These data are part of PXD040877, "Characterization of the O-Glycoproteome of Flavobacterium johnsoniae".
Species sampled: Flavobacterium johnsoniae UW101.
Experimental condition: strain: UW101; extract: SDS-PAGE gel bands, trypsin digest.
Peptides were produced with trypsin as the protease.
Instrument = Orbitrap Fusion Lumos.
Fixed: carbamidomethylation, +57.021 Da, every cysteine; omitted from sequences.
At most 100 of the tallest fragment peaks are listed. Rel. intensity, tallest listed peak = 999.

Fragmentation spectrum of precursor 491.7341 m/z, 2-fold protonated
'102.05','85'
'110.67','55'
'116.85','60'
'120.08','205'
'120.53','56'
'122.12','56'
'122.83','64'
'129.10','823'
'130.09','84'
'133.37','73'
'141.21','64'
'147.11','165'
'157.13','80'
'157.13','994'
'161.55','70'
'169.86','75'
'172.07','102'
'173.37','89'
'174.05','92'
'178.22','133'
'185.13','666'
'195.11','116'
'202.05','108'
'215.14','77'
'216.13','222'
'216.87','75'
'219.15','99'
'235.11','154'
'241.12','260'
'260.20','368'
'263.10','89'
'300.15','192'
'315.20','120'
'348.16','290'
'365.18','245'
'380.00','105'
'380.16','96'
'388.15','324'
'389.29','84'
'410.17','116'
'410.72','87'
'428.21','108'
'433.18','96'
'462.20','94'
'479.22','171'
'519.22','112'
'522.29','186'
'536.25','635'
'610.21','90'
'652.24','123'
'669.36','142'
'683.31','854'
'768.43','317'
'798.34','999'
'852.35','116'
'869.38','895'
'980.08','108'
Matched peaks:
120.08	F immonium
129.10	y1-H2O
130.09	y1-NH3
147.11	y1
157.13	a2
172.07	int. GN
185.13	b2
235.11	int. DF-CO
263.10	int. DF
300.15	b3
348.16	y2-NH3
365.18	y2
462.20	y3-NH3
479.22	y3
519.22	y4-NH3
536.25	y4
683.31	y5
798.34	y6
852.35	y7-NH3
869.38	y7
Peptide: IADFGNW(diox)K
Confidence: 90%
Not ruled out: none
PTMs: dioxidation on W7; Share of listed intensity explained: 64%; Organism: Flavobacterium johnsoniae; Neutral mass: 981.454 Da; Order taken from the database: none